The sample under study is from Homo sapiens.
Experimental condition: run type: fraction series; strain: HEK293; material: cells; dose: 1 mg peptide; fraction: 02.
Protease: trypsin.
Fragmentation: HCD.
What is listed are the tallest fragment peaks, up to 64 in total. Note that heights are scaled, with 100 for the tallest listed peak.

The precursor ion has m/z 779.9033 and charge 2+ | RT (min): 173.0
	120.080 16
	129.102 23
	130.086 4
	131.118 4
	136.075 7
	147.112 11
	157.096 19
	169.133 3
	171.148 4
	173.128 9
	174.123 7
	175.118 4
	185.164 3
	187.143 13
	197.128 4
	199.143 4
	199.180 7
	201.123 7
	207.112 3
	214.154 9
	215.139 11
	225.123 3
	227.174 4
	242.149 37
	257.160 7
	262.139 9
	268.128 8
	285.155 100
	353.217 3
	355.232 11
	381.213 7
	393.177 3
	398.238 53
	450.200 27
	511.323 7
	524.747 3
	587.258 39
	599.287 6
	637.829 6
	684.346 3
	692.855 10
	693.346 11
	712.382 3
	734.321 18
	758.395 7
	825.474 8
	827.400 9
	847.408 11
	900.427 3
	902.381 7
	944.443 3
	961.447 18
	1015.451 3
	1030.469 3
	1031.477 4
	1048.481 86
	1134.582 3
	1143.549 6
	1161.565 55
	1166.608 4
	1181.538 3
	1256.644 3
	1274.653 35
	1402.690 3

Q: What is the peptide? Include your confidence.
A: (+43.01)-LQLLSNLFHGMDK
Reliability: 99%

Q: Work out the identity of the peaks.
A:
120.080,immonium F
129.102,a1
130.086,y1-NH3
147.112,y1
157.096,b1
173.128,internal LS-CO
199.180,internal LL-CO
201.123,internal LS
214.154,internal QL-CO
227.174,internal LL
242.149,internal QL
257.160,a2
262.139,y2
268.128,b2-NH3
285.155,b2
355.232,internal QLL
381.213,b3-NH3
393.177,y3
398.238,b3
450.200,y4
511.323,b4
524.747,y9++
587.258,y5
637.829,y11++
692.855,y12-H2O++
693.346,y12-NH3++
734.321,y6
825.474,b7
847.408,y7
961.447,y8
1030.469,y9-H2O
1048.481,y9
1143.549,y10-H2O
1161.565,y10
1256.644,y11-H2O
1274.653,y11